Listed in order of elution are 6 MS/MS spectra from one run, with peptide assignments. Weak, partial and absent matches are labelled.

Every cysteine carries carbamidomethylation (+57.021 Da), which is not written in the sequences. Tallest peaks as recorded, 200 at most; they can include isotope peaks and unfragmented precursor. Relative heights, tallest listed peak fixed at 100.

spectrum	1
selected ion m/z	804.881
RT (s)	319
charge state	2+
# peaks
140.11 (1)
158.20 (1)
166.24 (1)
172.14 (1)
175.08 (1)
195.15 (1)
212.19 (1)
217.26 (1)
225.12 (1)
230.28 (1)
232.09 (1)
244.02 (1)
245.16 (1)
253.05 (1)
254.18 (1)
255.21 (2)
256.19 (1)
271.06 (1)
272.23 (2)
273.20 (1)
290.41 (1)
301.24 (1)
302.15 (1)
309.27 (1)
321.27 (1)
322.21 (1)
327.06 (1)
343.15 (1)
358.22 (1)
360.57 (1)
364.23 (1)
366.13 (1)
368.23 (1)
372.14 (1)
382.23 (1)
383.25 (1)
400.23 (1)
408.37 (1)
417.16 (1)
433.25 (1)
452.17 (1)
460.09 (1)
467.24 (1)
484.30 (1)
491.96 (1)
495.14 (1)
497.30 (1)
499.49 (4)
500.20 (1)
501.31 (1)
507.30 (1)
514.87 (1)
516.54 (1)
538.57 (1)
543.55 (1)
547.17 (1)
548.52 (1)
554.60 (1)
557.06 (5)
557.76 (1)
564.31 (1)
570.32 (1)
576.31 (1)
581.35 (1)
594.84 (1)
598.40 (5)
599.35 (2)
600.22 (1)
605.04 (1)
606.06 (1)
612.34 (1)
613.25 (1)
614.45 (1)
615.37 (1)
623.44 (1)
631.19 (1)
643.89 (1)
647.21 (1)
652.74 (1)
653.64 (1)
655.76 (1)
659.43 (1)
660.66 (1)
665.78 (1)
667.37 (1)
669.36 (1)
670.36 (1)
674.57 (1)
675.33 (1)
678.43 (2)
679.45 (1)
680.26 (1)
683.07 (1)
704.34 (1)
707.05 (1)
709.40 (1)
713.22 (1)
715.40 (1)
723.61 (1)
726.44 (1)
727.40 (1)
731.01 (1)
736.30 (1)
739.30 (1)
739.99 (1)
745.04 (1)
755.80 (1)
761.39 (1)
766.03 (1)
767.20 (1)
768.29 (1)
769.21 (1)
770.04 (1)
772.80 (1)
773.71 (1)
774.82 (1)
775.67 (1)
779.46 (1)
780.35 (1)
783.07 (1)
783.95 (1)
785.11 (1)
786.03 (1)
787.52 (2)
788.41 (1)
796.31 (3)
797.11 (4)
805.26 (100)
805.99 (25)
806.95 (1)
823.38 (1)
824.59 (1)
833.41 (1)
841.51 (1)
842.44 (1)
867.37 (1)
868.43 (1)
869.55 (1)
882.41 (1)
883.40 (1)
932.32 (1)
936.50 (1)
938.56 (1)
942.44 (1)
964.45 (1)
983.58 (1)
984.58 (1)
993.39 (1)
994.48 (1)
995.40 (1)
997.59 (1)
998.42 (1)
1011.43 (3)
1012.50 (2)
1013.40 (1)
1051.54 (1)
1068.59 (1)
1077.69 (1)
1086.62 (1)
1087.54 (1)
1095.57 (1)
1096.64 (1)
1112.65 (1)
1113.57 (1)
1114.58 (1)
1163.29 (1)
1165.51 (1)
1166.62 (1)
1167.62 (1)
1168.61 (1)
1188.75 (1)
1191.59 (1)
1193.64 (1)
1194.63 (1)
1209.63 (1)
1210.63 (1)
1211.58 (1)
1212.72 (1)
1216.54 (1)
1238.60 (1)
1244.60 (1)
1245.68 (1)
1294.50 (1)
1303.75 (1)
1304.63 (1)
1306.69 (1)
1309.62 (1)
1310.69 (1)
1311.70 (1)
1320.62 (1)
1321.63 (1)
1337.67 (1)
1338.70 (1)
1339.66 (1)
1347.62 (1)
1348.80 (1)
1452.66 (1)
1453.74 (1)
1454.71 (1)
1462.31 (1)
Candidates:
* MLHDN(deam)RNEPTQPR (confidence 98%)
Bonds covered: 11 of 12
Source protein: PDZ and LIM domain protein 3 (PDLIM3, Q53GG5)
Peaks accounted for: 175.08 y1, 217.26 a2, 245.16 b2, 255.21 y2-NH3, 272.23 y2, 364.23 b3-H2O, 382.23 b3, 383.25 b3 13C, 400.23 y3, 484.30 y4-NH3, 497.30 b4, 499.49 y8^2+, 501.31 y4, 557.06 y9^2+, 581.35 y5-NH3, 598.40 y5, 599.35 y5 13C, 612.34 b5, 613.25 b5 13C, 614.45 y10^2+, 669.36 b11^2+, 683.07 y11^2+, 727.40 y6, 768.29 b6, 769.21 b6 13C, 796.31 parent-H2O^2+, 841.51 y7, 842.44 y7 13C, 882.41 b7, 883.40 b7 13C, 994.48 b8-NH3, 995.40 b8-NH3 13C, 997.59 y8, 998.42 y8 13C, 1011.43 b8, 1012.50 b8 13C, 1095.57 y9-NH3, 1096.64 y9-NH3 13C, 1112.65 y9, 1191.59 b10-H2O, 1210.63 y10-NH3, 1211.58 y10-NH3 13C, 1309.62 a11, 1320.62 b11-NH3, 1337.67 b11, 1347.62 y11-NH3

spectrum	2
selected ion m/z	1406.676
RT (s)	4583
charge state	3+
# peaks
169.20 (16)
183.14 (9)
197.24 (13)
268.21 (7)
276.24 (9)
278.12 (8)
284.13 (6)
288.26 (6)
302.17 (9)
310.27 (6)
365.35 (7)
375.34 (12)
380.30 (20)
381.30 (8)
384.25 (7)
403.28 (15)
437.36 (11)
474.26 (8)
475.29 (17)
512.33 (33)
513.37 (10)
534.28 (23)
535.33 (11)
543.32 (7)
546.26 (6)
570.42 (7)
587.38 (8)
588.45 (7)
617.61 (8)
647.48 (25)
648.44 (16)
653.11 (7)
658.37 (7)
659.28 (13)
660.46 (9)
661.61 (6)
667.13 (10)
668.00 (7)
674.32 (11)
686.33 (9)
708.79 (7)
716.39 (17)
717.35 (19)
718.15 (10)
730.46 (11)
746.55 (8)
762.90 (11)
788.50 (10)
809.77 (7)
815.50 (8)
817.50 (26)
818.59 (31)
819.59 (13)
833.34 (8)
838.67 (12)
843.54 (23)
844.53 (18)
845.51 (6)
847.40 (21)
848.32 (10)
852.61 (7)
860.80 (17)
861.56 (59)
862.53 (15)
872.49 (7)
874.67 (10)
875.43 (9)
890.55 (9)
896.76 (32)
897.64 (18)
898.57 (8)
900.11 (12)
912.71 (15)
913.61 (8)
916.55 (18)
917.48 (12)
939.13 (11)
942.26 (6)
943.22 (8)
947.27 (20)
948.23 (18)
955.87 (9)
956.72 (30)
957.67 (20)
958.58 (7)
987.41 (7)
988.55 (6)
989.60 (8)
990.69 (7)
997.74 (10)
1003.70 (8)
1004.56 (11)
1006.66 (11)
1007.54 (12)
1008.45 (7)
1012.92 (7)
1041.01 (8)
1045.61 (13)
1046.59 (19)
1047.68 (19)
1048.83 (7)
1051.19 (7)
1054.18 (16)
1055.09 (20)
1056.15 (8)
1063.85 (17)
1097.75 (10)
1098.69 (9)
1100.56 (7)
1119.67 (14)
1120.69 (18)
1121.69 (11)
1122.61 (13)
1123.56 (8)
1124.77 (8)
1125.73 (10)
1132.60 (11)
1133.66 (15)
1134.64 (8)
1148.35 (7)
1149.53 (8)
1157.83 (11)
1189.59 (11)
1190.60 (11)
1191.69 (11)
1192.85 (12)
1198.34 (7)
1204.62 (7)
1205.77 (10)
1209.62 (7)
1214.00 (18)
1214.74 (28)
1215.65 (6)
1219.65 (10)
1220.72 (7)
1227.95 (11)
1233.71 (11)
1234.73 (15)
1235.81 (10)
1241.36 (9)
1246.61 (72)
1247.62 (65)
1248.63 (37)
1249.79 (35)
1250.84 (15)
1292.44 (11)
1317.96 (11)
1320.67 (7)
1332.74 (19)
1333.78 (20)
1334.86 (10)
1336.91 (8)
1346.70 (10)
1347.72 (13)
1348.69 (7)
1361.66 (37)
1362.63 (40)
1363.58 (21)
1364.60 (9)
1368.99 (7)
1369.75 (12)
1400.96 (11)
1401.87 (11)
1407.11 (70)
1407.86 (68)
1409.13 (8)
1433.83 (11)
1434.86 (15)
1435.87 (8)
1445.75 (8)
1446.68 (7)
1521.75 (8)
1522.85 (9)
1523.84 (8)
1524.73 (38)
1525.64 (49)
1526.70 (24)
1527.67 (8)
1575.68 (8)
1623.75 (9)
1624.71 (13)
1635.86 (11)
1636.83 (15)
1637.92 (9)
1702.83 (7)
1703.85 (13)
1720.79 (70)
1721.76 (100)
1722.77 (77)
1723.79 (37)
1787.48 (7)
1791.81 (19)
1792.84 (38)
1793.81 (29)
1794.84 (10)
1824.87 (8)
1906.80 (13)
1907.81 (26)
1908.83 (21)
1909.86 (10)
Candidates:
* IPGPPGKPVIYN(deam)VTSDGMSLTWDAPVYDGGSEVTGFHVEK (confidence 50%)
* anything else (confidence 50%)
Peaks accounted for: 183.14 a2, 268.21 b3, 276.24 y2, 365.35 b4, 375.34 y3, 512.33 y4, 513.37 y4 13C, 647.48 b7, 659.28 y5, 716.39 y6, 762.90 y14^2+, 815.50 a9, 817.50 y7, 843.54 b9, 861.56 y24^3+, 896.76 y17^2+, 916.55 y8, 917.48 y8 13C, 956.72 b10 or b19^2+, 1045.61 y9, 1063.85 b21^2+, 1097.75 y20^2+, 1119.67 b11, 1132.60 y10, 1189.59 y11, 1234.73 b12, 1235.81 b12 13C, 1246.61 y12, 1247.62 y12 13C, 1333.78 b13, 1334.86 b13 13C, 1347.72 b26^2+, 1361.66 y13, 1400.96 parent-H2O^3+, 1434.86 b14, 1435.87 b14 13C, 1521.75 b15, 1524.73 y14, 1623.75 y15, 1636.83 b16, 1637.92 b16 13C, 1702.83 y16-H2O, 1703.85 y16-NH3, 1720.79 y16, 1791.81 y17, 1824.87 b18, 1906.80 y18

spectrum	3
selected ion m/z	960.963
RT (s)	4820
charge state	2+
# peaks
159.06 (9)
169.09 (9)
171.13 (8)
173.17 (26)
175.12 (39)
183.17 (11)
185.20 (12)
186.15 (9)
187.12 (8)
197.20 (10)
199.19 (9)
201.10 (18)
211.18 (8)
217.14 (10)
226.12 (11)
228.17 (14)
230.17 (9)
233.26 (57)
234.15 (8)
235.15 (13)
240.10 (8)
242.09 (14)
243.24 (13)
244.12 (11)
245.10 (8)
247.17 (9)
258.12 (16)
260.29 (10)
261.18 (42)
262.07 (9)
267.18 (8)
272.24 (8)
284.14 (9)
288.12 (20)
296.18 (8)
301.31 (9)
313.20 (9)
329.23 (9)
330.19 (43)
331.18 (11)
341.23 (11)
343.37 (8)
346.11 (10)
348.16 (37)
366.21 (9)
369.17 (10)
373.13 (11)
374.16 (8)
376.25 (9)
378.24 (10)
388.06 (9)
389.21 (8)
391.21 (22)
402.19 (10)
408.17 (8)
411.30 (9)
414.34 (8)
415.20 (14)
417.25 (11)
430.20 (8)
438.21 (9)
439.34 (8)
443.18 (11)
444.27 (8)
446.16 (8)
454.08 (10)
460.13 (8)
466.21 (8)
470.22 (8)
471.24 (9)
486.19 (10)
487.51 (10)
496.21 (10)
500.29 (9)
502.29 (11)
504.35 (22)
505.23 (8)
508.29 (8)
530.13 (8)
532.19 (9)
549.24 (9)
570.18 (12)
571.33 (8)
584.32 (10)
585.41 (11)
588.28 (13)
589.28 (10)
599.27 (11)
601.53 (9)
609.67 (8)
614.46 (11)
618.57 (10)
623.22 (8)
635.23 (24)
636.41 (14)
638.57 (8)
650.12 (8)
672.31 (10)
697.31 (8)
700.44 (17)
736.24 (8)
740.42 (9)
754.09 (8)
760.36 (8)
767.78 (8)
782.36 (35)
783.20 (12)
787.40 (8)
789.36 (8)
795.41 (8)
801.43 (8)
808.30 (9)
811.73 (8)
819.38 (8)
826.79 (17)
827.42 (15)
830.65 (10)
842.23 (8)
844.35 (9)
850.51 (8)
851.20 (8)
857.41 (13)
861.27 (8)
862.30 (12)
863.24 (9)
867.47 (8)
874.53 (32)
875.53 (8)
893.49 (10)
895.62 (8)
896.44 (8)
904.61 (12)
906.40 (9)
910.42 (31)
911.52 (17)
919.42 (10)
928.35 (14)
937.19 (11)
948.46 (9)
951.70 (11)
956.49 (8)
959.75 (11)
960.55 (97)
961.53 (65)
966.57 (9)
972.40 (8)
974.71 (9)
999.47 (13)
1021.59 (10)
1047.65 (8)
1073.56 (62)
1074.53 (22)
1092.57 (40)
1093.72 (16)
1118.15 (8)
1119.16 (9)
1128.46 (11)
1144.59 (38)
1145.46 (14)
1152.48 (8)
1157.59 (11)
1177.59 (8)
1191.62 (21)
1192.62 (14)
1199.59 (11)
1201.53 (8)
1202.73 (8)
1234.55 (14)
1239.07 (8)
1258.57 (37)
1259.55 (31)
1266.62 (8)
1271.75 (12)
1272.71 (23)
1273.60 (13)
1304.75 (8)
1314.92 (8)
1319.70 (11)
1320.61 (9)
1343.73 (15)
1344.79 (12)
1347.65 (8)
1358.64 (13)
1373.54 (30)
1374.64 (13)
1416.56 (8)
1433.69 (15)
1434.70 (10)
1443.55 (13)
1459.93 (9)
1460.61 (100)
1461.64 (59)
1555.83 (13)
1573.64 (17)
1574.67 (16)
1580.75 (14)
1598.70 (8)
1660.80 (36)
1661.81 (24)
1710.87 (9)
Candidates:
* IFSISDNAYQFMLTDR (confidence 99%)
Bonds covered: 13 of 15
Specificity: one end was not made by the enzyme
Peaks accounted for: 175.12 y1, 233.26 a2, 261.18 b2, 272.24 y2-H2O, 330.19 b3-H2O, 348.16 b3, 373.13 y3-H2O, 391.21 y3, 443.18 b4-H2O, 504.35 y4, 505.23 y4 13C, 635.23 y5 or a6, 760.36 b7-NH3, 782.36 y6, 783.20 y6 13C, 787.40 y13^2+, 904.61 y15^2+, 910.42 y7, 911.52 y7 13C, 1073.56 y8, 1074.53 y8 13C, 1144.59 y9, 1145.46 y9 13C, 1258.57 y10, 1259.55 y10 13C, 1373.54 y11, 1374.64 y11 13C, 1460.61 y12, 1461.64 y12 13C, 1573.64 y13, 1574.67 y13 13C, 1660.80 y14, 1661.81 y14 13C

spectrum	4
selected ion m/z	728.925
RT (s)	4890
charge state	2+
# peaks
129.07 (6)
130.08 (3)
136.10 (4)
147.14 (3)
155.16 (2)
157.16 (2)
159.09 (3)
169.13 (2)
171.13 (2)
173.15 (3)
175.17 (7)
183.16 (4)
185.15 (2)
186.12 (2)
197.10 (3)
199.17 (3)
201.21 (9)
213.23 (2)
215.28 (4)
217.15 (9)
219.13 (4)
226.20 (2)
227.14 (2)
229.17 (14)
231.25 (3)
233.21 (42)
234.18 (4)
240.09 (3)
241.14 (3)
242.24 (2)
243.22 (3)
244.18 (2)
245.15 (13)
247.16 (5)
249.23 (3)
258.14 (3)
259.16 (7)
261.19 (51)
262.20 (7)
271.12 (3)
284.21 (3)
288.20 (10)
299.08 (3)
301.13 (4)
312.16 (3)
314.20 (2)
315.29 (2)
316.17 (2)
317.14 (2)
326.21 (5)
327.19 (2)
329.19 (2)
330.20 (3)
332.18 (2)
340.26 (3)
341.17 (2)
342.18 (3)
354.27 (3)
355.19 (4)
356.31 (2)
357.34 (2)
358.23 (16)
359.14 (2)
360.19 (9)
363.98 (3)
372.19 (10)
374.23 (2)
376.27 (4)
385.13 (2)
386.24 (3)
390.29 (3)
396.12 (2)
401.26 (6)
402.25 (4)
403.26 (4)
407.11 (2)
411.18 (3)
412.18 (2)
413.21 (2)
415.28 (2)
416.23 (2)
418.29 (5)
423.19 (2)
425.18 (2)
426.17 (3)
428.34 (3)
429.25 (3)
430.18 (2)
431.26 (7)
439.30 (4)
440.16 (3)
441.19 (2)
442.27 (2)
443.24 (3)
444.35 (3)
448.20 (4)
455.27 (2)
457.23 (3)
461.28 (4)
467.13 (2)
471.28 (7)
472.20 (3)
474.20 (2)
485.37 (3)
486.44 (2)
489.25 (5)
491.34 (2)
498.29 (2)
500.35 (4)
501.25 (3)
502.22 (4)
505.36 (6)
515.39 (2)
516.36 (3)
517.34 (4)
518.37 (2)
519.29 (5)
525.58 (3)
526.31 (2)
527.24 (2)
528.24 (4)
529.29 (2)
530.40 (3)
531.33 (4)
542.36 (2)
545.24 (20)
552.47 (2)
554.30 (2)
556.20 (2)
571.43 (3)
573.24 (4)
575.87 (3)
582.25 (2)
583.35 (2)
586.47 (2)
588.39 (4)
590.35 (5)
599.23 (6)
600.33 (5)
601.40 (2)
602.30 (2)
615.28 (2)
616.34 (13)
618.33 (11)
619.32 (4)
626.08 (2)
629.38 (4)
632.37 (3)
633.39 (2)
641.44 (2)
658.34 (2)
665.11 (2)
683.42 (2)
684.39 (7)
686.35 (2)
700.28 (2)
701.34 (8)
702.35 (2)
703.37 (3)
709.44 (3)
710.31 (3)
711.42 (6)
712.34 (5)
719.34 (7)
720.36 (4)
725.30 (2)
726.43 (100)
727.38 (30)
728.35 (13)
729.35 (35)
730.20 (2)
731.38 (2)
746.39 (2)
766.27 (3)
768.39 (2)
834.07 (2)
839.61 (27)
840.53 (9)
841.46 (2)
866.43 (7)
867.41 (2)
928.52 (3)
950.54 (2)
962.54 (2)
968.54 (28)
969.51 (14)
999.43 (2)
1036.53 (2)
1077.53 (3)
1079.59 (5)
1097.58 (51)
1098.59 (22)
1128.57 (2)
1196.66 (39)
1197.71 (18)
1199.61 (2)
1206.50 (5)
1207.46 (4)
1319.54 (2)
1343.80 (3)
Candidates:
* LFVEEIPVEIIR (confidence 99%)
Bonds covered: 11 of 11
Source protein: Titin (TTN, Q8WZ42)
Peaks accounted for: 175.17 y1, 233.21 a2, 243.22 b2-H2O, 261.19 b2, 271.12 y2-NH3, 288.20 y2, 332.18 a3, 342.18 b3-H2O, 360.19 b3, 401.26 y3, 461.28 a4, 471.28 b4-H2O, 489.25 b4, 530.40 y4, 618.33 b5, 619.32 b5 13C, 629.38 y5, 709.44 y6-NH3, 726.43 y6, 727.38 y6 13C, 839.61 y7, 840.53 y7 13C, 950.54 y8-H2O, 968.54 y8, 969.51 y8 13C, 1079.59 y9-H2O, 1097.58 y9, 1098.59 y9 13C, 1196.66 y10, 1197.71 y10 13C, 1343.80 y11

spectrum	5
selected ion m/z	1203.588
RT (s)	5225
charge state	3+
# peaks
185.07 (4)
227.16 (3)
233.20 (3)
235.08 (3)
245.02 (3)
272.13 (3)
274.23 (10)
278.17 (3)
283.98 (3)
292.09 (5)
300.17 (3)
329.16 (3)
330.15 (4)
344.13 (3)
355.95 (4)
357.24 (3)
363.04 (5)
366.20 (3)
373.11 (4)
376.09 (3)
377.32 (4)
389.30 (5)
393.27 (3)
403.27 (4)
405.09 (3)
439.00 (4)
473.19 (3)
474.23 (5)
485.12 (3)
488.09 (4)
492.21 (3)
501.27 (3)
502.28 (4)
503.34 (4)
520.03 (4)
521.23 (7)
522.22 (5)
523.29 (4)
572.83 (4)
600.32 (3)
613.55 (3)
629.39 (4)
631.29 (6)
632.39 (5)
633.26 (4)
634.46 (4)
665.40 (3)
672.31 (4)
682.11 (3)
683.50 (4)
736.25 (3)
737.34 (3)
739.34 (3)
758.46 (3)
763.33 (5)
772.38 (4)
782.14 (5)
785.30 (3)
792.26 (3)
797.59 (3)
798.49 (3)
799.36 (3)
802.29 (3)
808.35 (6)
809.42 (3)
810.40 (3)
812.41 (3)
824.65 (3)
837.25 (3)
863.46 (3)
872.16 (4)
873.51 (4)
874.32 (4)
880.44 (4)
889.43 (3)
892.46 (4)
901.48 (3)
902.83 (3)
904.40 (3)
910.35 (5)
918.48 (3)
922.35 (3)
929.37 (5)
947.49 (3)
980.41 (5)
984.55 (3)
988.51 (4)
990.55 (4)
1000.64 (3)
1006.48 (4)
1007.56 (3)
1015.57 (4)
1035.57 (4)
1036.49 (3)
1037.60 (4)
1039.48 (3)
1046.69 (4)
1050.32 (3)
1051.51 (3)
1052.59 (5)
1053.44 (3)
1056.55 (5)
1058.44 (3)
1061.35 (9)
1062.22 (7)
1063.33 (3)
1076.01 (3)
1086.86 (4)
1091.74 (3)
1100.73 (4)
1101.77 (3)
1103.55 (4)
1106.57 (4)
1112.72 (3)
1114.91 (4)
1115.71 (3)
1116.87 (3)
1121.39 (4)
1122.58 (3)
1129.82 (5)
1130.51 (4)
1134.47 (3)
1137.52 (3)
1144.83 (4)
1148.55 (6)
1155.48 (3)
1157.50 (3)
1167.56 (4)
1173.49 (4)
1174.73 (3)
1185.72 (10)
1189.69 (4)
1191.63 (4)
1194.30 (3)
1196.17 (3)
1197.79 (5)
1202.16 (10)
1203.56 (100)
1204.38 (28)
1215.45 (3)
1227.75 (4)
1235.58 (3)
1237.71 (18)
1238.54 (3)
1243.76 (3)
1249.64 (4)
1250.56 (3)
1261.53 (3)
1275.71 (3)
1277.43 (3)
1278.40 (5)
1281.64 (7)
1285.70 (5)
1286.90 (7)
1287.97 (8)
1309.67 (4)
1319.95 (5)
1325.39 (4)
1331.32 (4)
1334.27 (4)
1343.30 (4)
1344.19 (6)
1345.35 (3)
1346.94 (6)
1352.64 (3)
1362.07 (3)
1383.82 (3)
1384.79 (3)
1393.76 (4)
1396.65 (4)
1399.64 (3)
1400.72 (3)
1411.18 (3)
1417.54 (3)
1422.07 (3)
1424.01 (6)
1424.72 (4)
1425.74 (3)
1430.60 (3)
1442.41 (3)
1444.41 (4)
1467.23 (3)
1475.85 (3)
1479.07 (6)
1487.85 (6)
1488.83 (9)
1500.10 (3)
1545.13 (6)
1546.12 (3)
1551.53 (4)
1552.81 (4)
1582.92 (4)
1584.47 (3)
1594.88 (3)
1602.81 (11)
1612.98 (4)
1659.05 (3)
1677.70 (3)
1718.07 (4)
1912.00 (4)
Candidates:
* GSFIDLECIVAGSHPISIQ(deam)WFKDDQEISASEK selected as M+1 (confidence 75%)
* GSFIDLECIVAGSHPISIQWFKDDQEISASEK selected as M+2 (confidence 15%)
Source protein: Titin (TTN, Q8WZ42)
Peaks accounted for, taking the likeliest candidate: 292.09 b3, 363.04 y3, 405.09 b4, 521.23 y5, 763.33 y7, 892.46 b17^2+, 922.35 b8, 1006.48 y9, 1007.56 y9 13C, 1035.57 b9, 1036.49 b9 13C, 1061.35 y18^2+, 1134.47 b10, 1173.49 y20^2+, 1237.71 y22^2+, 1249.64 y11, 1250.56 y11 13C, 1286.90 y23^2+, 1396.65 y12, 1424.01 y25^2+, 1487.85 b26^2+, 1545.13 y27^2+, 1582.92 y13, 1659.05 y29^2+, 1912.00 y16

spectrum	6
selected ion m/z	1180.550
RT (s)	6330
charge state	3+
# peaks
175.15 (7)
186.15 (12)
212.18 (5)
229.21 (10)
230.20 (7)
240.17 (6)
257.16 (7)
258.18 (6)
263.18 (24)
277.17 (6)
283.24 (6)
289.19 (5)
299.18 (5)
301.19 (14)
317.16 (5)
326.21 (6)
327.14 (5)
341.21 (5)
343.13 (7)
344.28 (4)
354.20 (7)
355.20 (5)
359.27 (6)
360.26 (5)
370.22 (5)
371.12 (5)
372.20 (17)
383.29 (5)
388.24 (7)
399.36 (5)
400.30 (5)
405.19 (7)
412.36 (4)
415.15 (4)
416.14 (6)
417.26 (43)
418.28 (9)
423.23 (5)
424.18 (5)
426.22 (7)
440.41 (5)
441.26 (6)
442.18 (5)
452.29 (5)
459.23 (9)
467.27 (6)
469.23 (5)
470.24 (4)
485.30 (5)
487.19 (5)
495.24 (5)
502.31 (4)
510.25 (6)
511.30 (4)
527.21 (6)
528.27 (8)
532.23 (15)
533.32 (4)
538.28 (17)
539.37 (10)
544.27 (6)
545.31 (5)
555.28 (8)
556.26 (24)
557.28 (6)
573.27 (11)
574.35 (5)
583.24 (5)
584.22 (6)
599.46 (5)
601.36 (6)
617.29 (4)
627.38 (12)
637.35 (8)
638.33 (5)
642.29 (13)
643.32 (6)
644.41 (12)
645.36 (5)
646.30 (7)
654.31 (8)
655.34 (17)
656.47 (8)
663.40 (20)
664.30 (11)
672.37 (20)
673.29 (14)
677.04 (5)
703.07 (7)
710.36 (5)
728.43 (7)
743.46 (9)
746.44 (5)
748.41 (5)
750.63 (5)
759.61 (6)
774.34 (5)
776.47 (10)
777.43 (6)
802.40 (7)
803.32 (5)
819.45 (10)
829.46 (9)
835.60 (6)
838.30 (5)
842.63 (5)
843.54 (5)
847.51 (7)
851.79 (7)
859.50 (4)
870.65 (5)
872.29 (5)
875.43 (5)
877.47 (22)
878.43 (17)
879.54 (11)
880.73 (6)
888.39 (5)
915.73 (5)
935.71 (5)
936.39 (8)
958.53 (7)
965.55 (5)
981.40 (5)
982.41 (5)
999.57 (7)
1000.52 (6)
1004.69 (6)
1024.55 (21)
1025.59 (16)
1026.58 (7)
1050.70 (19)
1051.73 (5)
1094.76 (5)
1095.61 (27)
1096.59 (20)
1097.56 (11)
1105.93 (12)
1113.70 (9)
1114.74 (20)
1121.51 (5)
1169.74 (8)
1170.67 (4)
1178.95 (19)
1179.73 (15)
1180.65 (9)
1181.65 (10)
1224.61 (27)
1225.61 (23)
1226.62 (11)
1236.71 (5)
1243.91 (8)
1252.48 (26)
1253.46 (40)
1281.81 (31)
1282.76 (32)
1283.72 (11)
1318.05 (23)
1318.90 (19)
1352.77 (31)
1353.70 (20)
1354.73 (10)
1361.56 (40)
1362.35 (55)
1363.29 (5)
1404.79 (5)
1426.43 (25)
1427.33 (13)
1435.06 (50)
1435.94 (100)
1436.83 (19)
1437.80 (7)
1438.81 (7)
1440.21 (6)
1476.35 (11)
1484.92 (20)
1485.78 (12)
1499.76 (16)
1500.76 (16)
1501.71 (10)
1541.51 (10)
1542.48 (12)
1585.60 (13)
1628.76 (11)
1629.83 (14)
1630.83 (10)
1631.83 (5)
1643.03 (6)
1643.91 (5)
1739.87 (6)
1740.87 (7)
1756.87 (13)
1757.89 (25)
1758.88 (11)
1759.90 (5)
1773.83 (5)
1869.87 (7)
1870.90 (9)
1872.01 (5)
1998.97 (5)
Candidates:
* AGGAN(deam)SNVFSMFEQTQIQEFKEAFTIMDQNR (confidence 98%)
Bonds covered: 25 of 30
Source protein: Myosin regulatory light chain 2, ventricular/cardiac muscle isoform (MYL2, P10916)
Peaks accounted for: 175.15 y1, 186.15 b3, 229.21 a4, 257.16 b4, 289.19 y2, 354.20 b5-H2O, 372.20 b5, 417.26 y3, 418.28 y3 13C, 441.26 b6-H2O, 459.23 b6, 532.23 y4, 533.32 y4 13C, 555.28 b7-H2O, 556.26 b7-NH3, 557.28 b7-NH3 13C, 573.27 b7, 574.35 b7 13C, 644.41 a8, 646.30 y5-NH3, 654.31 b8-H2O, 655.34 b8-NH3, 656.47 b8-NH3 13C, 663.40 y5, 664.30 y5 13C, 672.37 b8, 776.47 y6, 777.43 y6 13C, 802.40 b9-NH3, 819.45 b9, 859.50 y7-H2O, 877.47 y7, 935.71 y15^2+, 999.57 y16^2+, 1024.55 y8, 1025.59 y8 13C, 1095.61 y9, 1096.59 y9 13C, 1169.74 y19-H2O^2+, 1224.61 y10, 1225.61 y10 13C, 1252.48 y20^2+, 1318.05 y21^2+, 1352.77 y11, 1353.70 y11 13C, 1361.56 y22^2+, 1435.06 y23^2+, 1499.76 y12, 1500.76 y12 13C, 1541.51 y25^2+, 1628.76 y13, 1739.87 y14-NH3, 1740.87 y14-NH3 13C, 1756.87 y14

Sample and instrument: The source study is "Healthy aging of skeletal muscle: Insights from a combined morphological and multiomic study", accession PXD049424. Species sampled: Homo sapiens. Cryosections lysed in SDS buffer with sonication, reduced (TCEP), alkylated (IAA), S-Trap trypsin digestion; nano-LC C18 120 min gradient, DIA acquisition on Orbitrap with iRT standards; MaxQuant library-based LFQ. Experimental condition: material: skeletal muscle biopsy; clinical group: healthy (no neuromuscular disorder); extract: whole tissue protein lysate, tryptic digest. The digest was prepared with trypsin. Spectra from Orbitrap Fusion Lumos, fragmentation method HCD. Low-resolution MS/MS; allow 0.5 m/z on fragment masses.